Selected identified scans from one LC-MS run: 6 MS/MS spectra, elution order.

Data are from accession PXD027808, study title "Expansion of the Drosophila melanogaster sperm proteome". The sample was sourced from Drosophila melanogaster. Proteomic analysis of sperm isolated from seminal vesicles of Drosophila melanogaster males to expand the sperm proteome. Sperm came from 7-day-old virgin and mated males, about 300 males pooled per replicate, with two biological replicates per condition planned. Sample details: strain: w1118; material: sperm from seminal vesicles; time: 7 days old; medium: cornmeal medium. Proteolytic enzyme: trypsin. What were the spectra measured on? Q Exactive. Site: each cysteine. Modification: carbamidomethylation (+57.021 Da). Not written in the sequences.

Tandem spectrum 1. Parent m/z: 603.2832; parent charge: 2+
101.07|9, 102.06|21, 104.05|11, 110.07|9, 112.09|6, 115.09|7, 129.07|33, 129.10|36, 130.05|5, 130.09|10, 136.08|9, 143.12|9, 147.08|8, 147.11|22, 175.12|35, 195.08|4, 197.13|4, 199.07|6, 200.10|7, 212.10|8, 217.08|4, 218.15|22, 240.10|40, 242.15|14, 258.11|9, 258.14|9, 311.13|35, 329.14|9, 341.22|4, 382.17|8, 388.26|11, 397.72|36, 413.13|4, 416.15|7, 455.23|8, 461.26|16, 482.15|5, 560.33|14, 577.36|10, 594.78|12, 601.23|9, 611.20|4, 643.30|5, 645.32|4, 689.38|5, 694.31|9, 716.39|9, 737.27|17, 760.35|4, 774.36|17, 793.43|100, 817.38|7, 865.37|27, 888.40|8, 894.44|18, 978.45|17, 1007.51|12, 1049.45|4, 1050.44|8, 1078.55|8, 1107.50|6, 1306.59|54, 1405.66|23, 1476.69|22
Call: [Gln->pyro-Glu]-QGEDSEVFRR
Confidence in the match: 90%
Bond coverage: 3 of 9; Taxon: Drosophila melanogaster
Explained peaks: immonium Q = 101.07; immonium E = 102.06; immonium R-NH3 = 112.09; y1 = 175.12; b4 = 413.13; y3-NH3 = 461.26; b5-H2O = 482.15; y4-NH3 = 560.33; y4 = 577.36; parent-NH3^2 = 594.78; b6-H2O = 611.20; y5-NH3 = 689.38; y6 = 793.43
Likely also present: EQAAVAQEIKDECDAK, charge 3, m/z 602.28; its peaks: y1 = 147.11; y2 = 218.15; b2 = 258.11; b3 = 329.14; y6 = 737.27; y7 = 865.37; y9 = 1107.50; y11 = 1306.59; y12 = 1405.66; y13 = 1476.69

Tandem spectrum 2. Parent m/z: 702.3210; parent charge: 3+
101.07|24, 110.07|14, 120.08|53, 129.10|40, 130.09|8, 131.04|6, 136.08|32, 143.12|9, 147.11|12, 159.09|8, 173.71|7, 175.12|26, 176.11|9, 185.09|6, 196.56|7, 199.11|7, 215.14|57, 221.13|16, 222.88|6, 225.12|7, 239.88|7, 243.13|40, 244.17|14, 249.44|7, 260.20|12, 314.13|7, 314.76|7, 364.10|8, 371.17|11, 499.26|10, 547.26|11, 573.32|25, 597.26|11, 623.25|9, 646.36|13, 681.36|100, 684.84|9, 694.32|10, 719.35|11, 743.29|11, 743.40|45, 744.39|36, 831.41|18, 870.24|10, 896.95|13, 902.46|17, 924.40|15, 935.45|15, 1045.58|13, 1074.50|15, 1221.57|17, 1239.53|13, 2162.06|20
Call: IEEM[Oxidation]DHLFGDASGNPTDLK
Confidence in the match: 99%
Bond coverage: 9 of 18
Explained peaks: immonium H = 110.07; immonium F = 120.08; y1-H2O = 129.10; y1-NH3 = 130.09; y1 = 147.11; a2 = 215.14; b2-H2O = 225.12; b2 = 243.13; y2 = 260.20; internal-PTD = 314.13; y5 = 573.32; y7 = 744.39; y8 = 831.41; y9 = 902.46; y11 = 1074.50; y12 = 1221.57

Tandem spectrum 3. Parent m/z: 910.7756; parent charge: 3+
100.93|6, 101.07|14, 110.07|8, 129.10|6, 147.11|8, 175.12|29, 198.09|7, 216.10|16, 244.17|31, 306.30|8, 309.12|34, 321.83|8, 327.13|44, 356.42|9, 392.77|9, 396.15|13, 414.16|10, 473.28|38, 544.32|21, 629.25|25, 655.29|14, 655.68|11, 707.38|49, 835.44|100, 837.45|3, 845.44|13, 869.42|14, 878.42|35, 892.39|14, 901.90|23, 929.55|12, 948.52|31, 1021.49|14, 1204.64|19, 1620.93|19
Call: [Gln->pyro-Glu]-QSQSQSQAQGLGQSQQQIQYANIAR
Confidence in the match: 90%
Bond coverage: 10 of 24; Taxon: Drosophila melanogaster
Explained peaks: immonium Q = 101.07; y1 = 175.12; internal-SQ-H2O = 198.09; internal-SQ = 216.10; b3-H2O = 309.12; b3 = 327.13; b4-H2O = 396.15; b4 = 414.16; y4 = 473.28; y5 = 544.32; b6 = 629.25; y6 = 707.38; y7 = 835.44; y8 = 948.52; y10 = 1204.64

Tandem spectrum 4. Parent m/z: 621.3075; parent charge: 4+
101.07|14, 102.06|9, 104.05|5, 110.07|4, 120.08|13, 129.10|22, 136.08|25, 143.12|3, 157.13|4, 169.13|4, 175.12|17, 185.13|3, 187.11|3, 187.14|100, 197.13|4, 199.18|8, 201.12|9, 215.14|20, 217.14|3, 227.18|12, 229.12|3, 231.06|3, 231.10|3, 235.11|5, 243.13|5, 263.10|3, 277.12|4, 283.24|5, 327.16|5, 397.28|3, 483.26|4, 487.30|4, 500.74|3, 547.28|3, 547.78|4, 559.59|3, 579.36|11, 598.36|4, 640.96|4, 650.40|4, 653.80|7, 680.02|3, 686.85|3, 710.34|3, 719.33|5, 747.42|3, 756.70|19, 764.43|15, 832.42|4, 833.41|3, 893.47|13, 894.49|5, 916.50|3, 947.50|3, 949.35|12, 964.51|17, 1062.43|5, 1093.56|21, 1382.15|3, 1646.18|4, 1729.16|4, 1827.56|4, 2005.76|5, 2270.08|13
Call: TIDDMDKTQDLLEAENAYLKR
Confidence in the match: 99%
Bond coverage: 10 of 20
Explained peaks: immonium Q = 101.07; immonium E = 102.06; immonium M = 104.05; immonium Y = 136.08; y1 = 175.12; a2 = 187.14; b2-H2O = 197.13; internal-LL-CO = 199.18; internal-ID-CO = 201.12; b2 = 215.14; internal-LL = 227.18; internal-ID = 229.12; internal-DD = 231.06; internal-AY = 235.11; internal-LE = 243.13; y9^2 = 547.28; y4 = 579.36; y5 = 650.40; y17^3 = 680.02; y6-NH3 = 747.42; y19^3 = 756.70; y6 = 764.43; y14^2 = 832.42; y7 = 893.47; y8-NH3 = 947.50; y8 = 964.51; y9 = 1093.56

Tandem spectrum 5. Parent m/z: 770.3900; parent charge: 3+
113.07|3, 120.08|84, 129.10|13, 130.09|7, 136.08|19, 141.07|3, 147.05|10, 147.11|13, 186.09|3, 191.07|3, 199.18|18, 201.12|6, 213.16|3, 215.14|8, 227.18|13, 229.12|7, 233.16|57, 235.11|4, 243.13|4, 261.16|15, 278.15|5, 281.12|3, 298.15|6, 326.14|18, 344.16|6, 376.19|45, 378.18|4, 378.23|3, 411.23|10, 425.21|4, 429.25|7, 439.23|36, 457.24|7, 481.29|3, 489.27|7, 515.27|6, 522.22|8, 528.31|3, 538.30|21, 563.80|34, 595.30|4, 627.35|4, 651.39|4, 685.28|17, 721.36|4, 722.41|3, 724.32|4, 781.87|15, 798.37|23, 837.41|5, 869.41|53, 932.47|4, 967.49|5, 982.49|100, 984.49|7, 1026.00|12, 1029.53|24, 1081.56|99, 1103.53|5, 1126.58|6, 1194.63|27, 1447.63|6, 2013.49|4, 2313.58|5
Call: FIDLFILEESSYEKDVSFK
Confidence in the match: 90%
Bond coverage: 8 of 18; Taxon: Drosophila melanogaster
Explained peaks: immonium F = 120.08; y1-H2O = 129.10; y1-NH3 = 130.09; immonium Y = 136.08; y1 = 147.11; a2 = 233.16; b2 = 261.16; b3 = 376.19; b4 = 489.27; y10^2 = 595.30; y18^3 = 721.36; y12^2 = 724.32; y14^2 = 837.41; y16^2 = 967.49; y18^2 = 1081.56; y12 = 1447.63
Likely also present: GTGGALVLALYDEMK, charge 2, m/z 769.40; its peaks: y2 = 278.15; b5 = 344.16; b6 = 457.24; y4 = 522.22; y5 = 685.28; y6 = 798.37; y7 = 869.41; y8 = 982.49

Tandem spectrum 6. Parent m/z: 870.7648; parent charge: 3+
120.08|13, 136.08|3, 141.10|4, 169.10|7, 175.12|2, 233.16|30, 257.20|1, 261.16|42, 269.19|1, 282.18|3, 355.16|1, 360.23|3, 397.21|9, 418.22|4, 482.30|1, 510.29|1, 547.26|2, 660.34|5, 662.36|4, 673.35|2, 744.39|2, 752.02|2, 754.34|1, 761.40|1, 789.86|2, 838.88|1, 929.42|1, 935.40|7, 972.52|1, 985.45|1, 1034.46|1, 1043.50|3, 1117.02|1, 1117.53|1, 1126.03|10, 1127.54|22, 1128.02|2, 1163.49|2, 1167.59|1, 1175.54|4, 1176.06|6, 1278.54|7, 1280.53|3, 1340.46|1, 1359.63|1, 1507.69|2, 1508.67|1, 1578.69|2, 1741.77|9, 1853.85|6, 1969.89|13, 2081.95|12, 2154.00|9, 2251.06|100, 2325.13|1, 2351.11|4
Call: IFVPAIDLYATKDEVCDIEGWR
Confidence in the match: 99%
Bond coverage: 15 of 21; Taxon: Drosophila melanogaster
Explained peaks: immonium F = 120.08; immonium Y = 136.08; internal-PA-CO = 141.10; internal-PA = 169.10; y1 = 175.12; a2 = 233.16; b2 = 261.16; internal-PAI = 282.18; b3 = 360.23; internal-PAID = 397.21; y3 = 418.22; internal-PAIDL = 510.29; y4 = 547.26; y5 = 660.34; internal-PAIDLY = 673.35; y12^2 = 754.34; y13^2 = 789.86; y7 = 935.40; y16^2 = 985.45; y8 = 1034.46; y19-H2O^2 = 1117.02; y19-NH3^2 = 1117.53; y19^2 = 1126.03; y9 = 1163.49; y10 = 1278.54; y12 = 1507.69; y13 = 1578.69; y14 = 1741.77; y16 = 1969.89; y18 = 2154.00; y19 = 2251.06